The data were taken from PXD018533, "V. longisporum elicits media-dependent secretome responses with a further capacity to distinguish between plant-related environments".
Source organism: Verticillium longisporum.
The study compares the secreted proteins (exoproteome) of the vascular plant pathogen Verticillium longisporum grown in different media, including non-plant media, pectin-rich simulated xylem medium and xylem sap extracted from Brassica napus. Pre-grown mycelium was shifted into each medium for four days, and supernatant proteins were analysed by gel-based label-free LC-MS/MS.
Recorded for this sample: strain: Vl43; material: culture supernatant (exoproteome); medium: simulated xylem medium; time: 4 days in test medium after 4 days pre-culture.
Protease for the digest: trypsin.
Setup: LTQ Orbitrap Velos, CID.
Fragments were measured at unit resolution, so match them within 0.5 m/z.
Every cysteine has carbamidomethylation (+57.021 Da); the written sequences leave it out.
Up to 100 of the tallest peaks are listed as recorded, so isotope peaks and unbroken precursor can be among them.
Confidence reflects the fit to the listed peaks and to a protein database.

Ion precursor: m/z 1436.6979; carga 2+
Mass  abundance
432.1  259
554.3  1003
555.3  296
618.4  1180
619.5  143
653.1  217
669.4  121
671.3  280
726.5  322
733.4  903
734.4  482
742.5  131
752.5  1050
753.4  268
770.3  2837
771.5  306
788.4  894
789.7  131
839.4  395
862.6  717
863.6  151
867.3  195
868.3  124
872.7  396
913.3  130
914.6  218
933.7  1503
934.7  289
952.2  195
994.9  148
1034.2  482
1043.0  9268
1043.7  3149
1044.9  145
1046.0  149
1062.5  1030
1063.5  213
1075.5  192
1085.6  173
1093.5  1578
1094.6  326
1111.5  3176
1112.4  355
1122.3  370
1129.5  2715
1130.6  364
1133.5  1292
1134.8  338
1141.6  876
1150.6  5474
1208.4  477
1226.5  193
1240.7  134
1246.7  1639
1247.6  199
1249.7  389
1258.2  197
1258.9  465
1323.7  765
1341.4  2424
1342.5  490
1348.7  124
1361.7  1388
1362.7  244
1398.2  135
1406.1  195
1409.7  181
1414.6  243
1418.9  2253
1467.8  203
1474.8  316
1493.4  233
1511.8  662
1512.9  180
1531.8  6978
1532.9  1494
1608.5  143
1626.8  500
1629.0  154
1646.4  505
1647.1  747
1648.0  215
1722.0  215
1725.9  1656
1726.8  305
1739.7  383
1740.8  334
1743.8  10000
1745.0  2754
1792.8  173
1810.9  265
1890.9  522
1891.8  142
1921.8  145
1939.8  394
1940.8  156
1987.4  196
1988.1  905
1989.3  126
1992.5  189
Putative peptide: GTVVTDGGTPPFPN(deam)GIDIAEAEDSVSAVR - 0.99
Molecular formula: C123H194N32O47
Calculated monoisotopic mass: 2871.3774 Da
Precursor error: +1.3 ppm
Matched intensity: 73%
Bonds covered: 16 of 28
Order not shown by the fragments: G1-D6, P13-N14, S24-R29
Peak annotations:
| m/z | ion |
|---|---|
| 618.4 | y6 |
| 733.4 | y7 |
| 862.6 | y8 |
| 1062.5 | y10 |
| 1133.5 | y11 |
| 1246.7 | y12 |
| 1361.7 | y13 |
| 1474.8 | y14 |
| 1531.8 | y15 |
| 1743.8 | y17 |
| 872.7 | y17++ |
| 1890.9 | y18 |
| 1988.1 | y19 |
| 1043.0 | y20++ |
| 1093.5 | y21++ |
| 1150.6 | y23++ |
| 788.4 | b9 |
| 1129.5 | b12 |
| 1511.8 | b16 |
| 1626.8 | b17 |
| 1810.9 | b19 |
| 1939.8 | b20 |
| 1725.9 | y17-H2O |
| 1141.6 | y23-H2O++ |
| 1249.7 | y25-H2O++ |
| 770.3 | b9-H2O |
| 1111.5 | b12-H2O |
| 1323.7 | b14-H2O |
| 1722.0 | b18-H2O |
| 619.5 | y6 M+1 |
| 734.4 | y7 M+1 |
| 863.6 | y8 M+1 |
| 1063.5 | y10 M+1 |
| 1112.4 | b12-H2O M+1 |
| 1130.6 | b12 M+1 |
| 1247.6 | y12 M+1 |
| 1362.7 | y13 M+1 |
| 1512.9 | b16 M+1 |
| 1532.9 | y15 M+1 |
| 1745.0 | y17 M+1 |
| 1891.8 | y18 M+1 |
| 1940.8 | b20 M+1 |
| 1989.3 | y19 M+1 |